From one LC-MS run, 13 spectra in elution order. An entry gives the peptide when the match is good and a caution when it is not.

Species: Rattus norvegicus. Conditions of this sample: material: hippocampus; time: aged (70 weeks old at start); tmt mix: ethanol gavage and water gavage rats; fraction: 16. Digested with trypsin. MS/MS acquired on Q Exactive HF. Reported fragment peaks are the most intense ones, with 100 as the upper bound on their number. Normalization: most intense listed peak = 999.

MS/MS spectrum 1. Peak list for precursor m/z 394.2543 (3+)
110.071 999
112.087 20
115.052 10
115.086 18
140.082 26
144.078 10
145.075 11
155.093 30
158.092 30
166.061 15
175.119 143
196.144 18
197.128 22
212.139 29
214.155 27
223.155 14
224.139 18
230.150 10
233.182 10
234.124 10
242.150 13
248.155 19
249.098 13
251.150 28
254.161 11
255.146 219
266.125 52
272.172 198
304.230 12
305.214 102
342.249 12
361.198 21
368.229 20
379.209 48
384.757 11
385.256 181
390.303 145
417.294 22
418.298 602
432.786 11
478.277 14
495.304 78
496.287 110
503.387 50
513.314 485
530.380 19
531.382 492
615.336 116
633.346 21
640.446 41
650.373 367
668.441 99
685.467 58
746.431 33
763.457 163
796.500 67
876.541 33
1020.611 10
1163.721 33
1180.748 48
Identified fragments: nothing assigned
Leading candidate: no reliable match

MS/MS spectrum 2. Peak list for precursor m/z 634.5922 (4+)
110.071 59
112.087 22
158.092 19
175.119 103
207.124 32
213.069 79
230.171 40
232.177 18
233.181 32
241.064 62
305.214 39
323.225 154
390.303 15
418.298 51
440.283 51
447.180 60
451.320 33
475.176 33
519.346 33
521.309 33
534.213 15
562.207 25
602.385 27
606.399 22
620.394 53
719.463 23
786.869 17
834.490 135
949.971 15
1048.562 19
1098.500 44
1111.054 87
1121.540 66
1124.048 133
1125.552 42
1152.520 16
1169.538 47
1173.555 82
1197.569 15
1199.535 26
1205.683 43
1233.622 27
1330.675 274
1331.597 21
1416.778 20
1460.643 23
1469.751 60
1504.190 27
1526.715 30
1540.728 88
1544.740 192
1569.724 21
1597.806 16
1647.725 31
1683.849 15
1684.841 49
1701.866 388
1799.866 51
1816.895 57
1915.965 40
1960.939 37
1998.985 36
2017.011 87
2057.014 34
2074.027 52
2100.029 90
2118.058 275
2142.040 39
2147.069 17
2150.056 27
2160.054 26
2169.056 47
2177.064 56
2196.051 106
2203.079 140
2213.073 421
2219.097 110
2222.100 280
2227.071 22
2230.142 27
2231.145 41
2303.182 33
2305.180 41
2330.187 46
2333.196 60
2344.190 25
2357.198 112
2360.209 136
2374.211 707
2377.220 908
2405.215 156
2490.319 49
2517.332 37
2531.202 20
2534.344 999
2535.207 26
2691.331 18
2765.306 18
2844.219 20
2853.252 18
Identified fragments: nothing assigned
Leading candidate: none found

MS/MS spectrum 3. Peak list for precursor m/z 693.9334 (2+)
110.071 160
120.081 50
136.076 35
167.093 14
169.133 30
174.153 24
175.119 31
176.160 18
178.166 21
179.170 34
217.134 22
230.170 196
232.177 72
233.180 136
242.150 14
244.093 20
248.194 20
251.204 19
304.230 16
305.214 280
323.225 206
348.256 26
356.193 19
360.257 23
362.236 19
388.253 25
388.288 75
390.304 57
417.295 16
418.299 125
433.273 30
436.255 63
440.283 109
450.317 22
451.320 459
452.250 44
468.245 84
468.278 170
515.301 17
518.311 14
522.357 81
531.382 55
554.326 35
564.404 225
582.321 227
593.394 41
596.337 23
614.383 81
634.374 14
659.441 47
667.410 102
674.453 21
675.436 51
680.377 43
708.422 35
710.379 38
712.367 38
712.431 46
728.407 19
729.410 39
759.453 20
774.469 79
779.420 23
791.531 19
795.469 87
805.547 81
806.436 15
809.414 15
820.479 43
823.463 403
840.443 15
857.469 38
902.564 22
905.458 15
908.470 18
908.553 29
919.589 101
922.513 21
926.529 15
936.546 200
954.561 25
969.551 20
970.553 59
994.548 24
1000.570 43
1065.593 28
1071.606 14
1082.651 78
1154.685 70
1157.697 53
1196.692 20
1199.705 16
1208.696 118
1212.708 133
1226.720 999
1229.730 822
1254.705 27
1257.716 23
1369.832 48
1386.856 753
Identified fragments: nothing assigned
Leading candidate: no confident match

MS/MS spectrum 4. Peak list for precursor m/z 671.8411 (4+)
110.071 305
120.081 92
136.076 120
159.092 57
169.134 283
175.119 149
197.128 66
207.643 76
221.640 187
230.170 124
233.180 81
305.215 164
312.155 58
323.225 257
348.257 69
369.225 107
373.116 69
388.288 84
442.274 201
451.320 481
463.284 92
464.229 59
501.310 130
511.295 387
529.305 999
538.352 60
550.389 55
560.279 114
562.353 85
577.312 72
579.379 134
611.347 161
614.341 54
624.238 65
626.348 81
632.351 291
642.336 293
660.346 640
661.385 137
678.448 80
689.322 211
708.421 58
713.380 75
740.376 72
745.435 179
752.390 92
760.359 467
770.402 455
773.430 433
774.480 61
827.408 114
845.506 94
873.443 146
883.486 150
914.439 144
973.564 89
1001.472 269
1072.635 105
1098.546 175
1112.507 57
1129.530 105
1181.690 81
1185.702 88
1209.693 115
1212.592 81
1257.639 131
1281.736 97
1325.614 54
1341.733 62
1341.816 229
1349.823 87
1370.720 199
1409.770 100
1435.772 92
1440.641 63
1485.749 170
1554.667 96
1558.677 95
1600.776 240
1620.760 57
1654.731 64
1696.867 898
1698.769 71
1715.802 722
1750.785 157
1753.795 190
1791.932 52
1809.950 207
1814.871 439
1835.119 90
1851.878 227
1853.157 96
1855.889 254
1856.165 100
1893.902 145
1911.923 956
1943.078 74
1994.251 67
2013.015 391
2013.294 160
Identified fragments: nothing assigned
Leading candidate: none found

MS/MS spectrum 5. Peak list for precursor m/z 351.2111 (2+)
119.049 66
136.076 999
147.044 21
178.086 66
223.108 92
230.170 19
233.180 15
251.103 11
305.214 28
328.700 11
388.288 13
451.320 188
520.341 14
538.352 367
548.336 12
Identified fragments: nothing assigned
Leading candidate: unknown

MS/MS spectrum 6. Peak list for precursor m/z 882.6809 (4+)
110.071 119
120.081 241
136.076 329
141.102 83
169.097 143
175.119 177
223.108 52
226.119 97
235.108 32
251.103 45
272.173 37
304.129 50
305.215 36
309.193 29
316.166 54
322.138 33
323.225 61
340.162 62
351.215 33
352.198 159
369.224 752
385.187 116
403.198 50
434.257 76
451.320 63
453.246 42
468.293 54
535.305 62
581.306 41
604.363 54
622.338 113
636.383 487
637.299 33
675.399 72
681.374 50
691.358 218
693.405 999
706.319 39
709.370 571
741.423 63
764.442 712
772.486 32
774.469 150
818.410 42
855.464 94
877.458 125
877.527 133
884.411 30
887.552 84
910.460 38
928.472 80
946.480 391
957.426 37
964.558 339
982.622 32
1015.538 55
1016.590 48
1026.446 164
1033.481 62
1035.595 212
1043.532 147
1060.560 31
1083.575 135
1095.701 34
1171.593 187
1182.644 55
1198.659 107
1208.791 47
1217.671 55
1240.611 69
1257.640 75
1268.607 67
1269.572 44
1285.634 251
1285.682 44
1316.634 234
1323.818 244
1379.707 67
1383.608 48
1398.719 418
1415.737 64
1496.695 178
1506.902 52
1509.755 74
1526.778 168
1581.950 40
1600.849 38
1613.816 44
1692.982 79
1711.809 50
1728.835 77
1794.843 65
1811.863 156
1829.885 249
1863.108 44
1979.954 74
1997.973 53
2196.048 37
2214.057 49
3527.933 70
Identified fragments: nothing assigned
Leading candidate: no confident match

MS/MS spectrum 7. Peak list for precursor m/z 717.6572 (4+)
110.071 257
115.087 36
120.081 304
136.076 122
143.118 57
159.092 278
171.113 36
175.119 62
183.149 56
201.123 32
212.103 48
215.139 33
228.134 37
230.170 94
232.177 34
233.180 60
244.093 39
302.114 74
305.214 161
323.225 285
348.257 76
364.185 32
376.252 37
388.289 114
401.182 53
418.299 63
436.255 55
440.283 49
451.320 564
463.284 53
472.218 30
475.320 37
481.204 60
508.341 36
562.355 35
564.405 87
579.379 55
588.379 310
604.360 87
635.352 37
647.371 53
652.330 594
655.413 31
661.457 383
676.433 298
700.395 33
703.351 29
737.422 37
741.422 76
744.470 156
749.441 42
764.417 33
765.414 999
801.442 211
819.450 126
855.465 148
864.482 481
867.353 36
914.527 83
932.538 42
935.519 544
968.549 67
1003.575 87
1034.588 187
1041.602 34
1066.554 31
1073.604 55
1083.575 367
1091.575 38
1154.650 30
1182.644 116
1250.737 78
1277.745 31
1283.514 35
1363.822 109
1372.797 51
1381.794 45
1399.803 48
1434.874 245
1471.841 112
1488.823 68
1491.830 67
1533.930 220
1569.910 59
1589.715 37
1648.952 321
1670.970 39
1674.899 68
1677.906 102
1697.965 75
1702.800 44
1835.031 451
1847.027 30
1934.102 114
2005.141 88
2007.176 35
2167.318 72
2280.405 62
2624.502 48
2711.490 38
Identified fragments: nothing assigned
Leading candidate: unassigned

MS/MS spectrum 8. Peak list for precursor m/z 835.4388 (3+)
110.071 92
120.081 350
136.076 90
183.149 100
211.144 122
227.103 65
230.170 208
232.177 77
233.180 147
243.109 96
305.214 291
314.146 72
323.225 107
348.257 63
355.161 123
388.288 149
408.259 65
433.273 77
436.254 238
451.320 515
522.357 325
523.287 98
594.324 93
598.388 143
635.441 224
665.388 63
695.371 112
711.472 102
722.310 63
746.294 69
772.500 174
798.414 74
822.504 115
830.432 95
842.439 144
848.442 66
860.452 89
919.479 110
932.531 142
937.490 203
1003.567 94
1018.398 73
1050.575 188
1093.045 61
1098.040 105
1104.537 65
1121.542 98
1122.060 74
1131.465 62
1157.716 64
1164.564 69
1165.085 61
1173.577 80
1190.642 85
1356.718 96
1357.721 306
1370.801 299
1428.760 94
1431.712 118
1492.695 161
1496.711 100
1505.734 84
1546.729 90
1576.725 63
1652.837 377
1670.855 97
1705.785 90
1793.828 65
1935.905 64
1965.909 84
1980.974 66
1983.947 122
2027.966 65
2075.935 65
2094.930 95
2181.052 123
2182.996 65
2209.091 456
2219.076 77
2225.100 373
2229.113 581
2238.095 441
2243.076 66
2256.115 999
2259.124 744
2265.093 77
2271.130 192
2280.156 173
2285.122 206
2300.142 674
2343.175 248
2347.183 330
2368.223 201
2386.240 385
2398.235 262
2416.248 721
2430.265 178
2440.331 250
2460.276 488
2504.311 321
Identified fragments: nothing assigned
Leading candidate: unidentified

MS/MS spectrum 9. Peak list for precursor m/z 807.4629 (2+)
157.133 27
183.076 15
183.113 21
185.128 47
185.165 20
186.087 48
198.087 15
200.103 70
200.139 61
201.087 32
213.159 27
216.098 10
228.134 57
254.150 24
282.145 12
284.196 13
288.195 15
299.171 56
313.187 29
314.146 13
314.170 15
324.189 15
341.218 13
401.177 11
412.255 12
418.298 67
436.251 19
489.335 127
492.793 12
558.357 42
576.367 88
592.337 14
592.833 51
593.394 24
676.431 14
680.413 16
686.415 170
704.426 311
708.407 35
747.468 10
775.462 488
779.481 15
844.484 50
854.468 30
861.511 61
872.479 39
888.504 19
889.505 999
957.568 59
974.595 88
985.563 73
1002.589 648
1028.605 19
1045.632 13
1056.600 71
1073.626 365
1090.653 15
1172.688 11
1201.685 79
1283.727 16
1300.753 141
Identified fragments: nothing assigned
Leading candidate: not identified

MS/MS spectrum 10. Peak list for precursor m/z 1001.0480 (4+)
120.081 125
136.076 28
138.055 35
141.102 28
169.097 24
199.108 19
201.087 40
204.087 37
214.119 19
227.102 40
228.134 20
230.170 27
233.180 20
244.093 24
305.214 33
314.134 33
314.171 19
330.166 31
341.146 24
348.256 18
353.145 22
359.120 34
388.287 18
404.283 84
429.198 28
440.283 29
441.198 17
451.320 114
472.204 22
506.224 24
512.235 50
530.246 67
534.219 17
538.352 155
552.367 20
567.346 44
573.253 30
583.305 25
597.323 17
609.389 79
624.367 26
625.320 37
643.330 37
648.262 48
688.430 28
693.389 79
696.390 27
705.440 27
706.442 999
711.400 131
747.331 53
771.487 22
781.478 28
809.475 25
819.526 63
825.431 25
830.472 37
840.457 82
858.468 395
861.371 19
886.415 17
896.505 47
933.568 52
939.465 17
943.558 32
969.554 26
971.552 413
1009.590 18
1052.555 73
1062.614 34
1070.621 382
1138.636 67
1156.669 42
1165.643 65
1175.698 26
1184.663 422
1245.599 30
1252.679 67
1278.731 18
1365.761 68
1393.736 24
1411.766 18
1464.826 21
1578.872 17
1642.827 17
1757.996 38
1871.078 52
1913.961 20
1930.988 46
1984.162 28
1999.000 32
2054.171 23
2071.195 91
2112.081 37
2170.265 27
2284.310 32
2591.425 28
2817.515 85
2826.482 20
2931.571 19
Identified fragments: nothing assigned
Leading candidate: none found

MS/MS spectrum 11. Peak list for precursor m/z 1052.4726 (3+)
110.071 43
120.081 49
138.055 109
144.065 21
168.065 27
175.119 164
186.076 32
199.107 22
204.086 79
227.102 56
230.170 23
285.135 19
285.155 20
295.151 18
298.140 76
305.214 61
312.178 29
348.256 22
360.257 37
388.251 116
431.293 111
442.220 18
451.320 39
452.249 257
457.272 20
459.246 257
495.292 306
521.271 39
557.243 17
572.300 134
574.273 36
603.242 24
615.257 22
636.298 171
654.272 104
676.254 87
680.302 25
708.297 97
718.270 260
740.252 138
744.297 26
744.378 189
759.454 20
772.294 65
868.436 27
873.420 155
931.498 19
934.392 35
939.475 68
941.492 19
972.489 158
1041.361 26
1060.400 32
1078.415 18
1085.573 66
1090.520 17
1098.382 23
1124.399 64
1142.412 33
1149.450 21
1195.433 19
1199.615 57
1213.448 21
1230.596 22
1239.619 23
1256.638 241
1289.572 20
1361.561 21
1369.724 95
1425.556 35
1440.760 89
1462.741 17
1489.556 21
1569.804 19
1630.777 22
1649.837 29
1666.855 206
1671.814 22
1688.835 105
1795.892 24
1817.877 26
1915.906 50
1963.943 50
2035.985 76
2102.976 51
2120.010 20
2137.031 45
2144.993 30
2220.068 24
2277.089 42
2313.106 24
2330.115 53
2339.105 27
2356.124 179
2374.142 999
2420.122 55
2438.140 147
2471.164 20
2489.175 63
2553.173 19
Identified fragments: nothing assigned
Leading candidate: none found

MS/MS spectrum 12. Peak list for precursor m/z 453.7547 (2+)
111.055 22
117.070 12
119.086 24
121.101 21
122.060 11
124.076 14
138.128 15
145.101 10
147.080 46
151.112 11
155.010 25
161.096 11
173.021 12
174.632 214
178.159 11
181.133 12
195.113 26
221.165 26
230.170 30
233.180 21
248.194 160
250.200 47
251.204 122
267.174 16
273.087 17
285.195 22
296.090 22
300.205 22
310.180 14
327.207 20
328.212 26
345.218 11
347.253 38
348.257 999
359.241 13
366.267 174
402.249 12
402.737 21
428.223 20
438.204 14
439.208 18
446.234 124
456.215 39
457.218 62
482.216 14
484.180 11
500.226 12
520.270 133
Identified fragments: nothing assigned
Leading candidate: unassigned

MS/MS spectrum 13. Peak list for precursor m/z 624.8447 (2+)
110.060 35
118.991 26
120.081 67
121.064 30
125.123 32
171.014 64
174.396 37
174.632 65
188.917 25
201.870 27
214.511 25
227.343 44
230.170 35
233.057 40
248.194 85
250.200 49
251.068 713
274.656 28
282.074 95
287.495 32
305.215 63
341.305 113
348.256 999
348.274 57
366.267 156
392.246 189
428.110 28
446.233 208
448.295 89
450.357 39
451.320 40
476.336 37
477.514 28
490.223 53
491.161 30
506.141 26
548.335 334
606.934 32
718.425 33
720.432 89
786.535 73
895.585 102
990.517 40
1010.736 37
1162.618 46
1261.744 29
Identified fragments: nothing assigned
Leading candidate: no reliable match